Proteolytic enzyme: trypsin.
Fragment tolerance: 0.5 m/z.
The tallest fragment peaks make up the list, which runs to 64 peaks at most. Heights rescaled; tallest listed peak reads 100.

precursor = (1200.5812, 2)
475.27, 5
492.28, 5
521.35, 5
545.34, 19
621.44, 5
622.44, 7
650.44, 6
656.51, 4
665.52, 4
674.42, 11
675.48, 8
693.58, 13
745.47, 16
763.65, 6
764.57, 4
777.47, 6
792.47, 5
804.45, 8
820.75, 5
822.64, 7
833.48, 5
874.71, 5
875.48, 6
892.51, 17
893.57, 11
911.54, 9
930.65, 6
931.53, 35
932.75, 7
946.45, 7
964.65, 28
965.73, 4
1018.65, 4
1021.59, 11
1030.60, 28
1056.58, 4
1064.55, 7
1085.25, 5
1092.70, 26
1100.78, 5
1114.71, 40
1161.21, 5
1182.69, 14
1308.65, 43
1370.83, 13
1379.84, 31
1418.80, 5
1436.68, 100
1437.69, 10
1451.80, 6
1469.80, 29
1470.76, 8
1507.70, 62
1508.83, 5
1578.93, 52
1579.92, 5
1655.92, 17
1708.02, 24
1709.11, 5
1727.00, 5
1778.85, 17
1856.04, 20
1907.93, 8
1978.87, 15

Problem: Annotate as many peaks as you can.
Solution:
475.27 b5-H2O
545.34 y4
622.44 b6
656.51 y5-H2O
665.52 a7
674.42 y5
693.58 b7
745.47 y6
804.45 b8-H2O
822.64 b8
874.71 y7
875.48 b9-H2O
931.53 y8
946.45 b10-H2O
964.65 b10
965.73 b10 iso1
1021.59 b11
1030.60 y9
1064.55 a12
1092.70 b12
1114.71 y21++
1308.65 y11
1370.83 b14
1379.84 y12
1418.80 y13-H2O
1436.68 y13
1437.69 y13 iso1
1451.80 b15-H2O
1469.80 b15
1470.76 b15 iso1
1507.70 y14
1578.93 y15
1579.92 y15 iso1
1655.92 b17
1708.02 y16
1709.11 y16 iso1
1727.00 b18
1778.85 y17
1856.04 b19
1907.93 y18
1978.87 y19

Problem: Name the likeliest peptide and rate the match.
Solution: GDK[Label:13C(6)15N(2)]IAEAEAAGADYVGEAEYVQK[Label:13C(6)15N(2)] - 99%